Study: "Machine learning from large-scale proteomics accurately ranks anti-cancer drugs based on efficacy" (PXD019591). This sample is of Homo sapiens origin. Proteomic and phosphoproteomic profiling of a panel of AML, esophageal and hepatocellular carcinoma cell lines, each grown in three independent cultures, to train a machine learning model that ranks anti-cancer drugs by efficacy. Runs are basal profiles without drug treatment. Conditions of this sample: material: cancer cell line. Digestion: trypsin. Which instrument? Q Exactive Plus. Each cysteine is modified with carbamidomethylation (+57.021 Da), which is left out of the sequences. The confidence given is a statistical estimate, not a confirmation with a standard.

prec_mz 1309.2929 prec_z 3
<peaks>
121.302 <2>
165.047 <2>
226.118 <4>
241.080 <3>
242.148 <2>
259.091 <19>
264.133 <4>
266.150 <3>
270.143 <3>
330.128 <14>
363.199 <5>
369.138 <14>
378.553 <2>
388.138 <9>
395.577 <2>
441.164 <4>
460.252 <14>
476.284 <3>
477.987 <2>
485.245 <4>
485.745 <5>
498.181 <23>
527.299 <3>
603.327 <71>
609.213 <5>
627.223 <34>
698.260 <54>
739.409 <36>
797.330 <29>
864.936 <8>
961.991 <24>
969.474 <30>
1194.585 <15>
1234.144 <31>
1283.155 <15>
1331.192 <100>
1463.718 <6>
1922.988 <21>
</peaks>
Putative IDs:
- [Gln->pyro-Glu]-QQEEEAVELQPPPPAPLS[Phospho]PPPPAPTAPQPPGDPLMSR	good, 90%
Modifications: cyclisation to pyroglutamate on the N-terminus and phosphorylation on S18
Calculated monoisotopic mass: 3924.8645 Da
Precursor mass error: -1.9 ppm
Intensity explained: 87%
Cleavages seen: 11 of 36
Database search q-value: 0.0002
Protein: Phostensin (PPP1R18, Q6NYC8)
Order not shown by the fragments: Q1-E3, E8-S18, P21-A23, P24-A26, P27-Q28, P29-D32, P33-R37
Ions assigned:
<peaks>
121.302 <2> (?)
165.047 <2> (?)
226.118 <4> (QP internal)
241.080 <3> (EE-H2O internal)
242.148 <2> (LQ internal)
259.091 <19> (EE internal)
264.133 <4> (?)
266.150 <3> (PPA internal)
270.143 <3> (APT internal)
330.128 <14> (EEA internal)
363.199 <5> (PPPA internal)
369.138 <14> (b3)
378.553 <2> (?)
388.138 <9> (?)
395.577 <2> (?)
441.164 <4> (?)
460.252 <14> (PPPPA internal)
476.284 <3> (PPAPL internal)
477.987 <2> (?)
485.245 <4> (y9^2+)
485.745 <5> (y9^2+ isotope)
498.181 <23> (b4)
527.299 <3> (?)
603.327 <71> (y5)
609.213 <5> (b5-H2O)
627.223 <34> (b5)
698.260 <54> (b6)
739.409 <36> (?)
797.330 <29> (b7)
864.936 <8> (y17^2+)
961.991 <24> (y19^2+)
969.474 <30> (y9)
1194.585 <15> (y11)
1234.144 <31> (y25-H3PO4^2+)
1283.155 <15> (?)
1331.192 <100> (y27-H3PO4^2+)
1463.718 <6> (y14)
1922.988 <21> (y19)
</peaks>